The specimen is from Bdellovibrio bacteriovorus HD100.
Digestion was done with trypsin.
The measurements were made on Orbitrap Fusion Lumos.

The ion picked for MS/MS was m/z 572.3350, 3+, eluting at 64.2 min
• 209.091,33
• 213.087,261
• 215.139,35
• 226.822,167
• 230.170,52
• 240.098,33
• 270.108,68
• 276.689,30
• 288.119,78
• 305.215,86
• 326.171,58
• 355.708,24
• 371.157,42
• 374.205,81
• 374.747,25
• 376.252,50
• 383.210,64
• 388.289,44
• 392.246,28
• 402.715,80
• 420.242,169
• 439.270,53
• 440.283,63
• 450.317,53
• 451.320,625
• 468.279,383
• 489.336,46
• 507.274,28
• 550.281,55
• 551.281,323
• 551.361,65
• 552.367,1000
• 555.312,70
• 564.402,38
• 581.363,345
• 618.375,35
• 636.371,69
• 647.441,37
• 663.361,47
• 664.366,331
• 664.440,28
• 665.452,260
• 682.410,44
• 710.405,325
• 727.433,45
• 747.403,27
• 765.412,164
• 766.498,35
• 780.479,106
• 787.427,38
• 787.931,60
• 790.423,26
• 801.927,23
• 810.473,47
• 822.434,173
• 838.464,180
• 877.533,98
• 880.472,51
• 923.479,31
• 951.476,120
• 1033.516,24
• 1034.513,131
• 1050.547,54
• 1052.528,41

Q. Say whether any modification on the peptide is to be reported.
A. Yes, report a TMTpro tag on the N-terminus and a TMTpro tag on K9.

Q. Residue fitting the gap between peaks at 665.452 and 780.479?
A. A gap of 115.027 fits aspartate (D), residue mass 115.027.

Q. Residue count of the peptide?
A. 9 residues.

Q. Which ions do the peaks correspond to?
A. 451.320 = y1 +K[TMTpro], 552.367 = y2 +T, 276.689 = y2++, 665.452 = y3 +L, 780.479 = y4 +D, 877.533 = y5 +P, 439.270 = y5++, 468.279 = b1 +[TMTpro]-Y, 581.363 = b2 +L, 710.405 = b3 +E, 838.464 = b4 +Q, 1050.547 = b6 +PD, 647.441 = y3-H2O, 1033.516 = b6-NH3, 440.283 = a1, 682.410 = a3, 810.473 = a4, 213.087 = internal PD, 215.139 = internal LT, 326.171 = internal PDL, 305.215 = whole tag

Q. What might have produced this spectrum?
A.
- [TMTpro]-YLEQPDLTK[TMTpro] [confident]
Likely co-fragmented peptide: [TMTpro]-DMITGETLTK[TMTpro]/3 at m/z 572.99, with 551.281 = b2, 664.366 = b3, 765.412 = b4, 766.498 = y4, 822.434 = b5, 951.476 = b6, 1052.528 = b7